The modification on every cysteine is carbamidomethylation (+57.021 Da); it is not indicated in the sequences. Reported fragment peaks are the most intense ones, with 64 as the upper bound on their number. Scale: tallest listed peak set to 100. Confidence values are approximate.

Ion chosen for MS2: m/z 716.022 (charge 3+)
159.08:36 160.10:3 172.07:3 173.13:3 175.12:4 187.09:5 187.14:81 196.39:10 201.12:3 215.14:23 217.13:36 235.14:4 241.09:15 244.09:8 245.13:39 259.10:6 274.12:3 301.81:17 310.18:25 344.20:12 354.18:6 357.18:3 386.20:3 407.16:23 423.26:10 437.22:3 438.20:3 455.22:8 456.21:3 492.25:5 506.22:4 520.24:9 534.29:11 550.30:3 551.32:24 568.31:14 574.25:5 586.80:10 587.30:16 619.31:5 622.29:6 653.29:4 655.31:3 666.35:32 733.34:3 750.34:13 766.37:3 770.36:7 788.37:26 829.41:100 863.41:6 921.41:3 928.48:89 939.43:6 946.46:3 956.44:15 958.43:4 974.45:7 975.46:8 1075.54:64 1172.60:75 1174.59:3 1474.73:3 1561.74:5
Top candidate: TLNGSISDWPFVYDQIYK (99%)
Molecular formula: C101H144N22O30; Calculated mass: 2145.0419 Da; Cleavages seen: 11 of 17; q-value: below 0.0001; Order not shown by the fragments: T1-L2, N3-G4, S5-D8, Y17-K18
Matched peaks: 310.18 is y(2); 423.26 is y(3); 551.32 is y(4); 666.35 is y(5); 829.41 is y(6); 928.48 is y(7); 1075.54 is y(8); 1172.60 is y(9); 586.80 is y(9)^2; 215.14 is b(2); 386.20 is b(4); 788.37 is b(8); 974.45 is b(9); 534.29 is y(4)-NH3; 455.22 is b(5)-H2O; 456.21 is b(5)-NH3; 568.31 is b(6)-H2O; 770.36 is b(8)-H2O; 956.44 is b(9)-H2O; 187.14 is a(2); 946.46 is a(9); 172.07 is internal-NG; 173.13 is internal-SI-CO; 201.12 is internal-SI; 217.13 is internal-PF-CO; 241.09 is internal-NGS-H2O; 244.09 is internal-DQ; 245.13 is internal-PF; 259.10 is internal-NGS; 344.20 is internal-PFV; 357.18 is internal-DQI; 407.16 is internal-YDQ; 520.24 is internal-YDQI; 622.29 is internal-PFVYD; 750.34 is internal-PFVYDQ

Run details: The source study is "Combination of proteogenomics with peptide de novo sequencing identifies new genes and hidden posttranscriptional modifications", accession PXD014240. The material is from Sordaria macrospora. Protease: trypsin.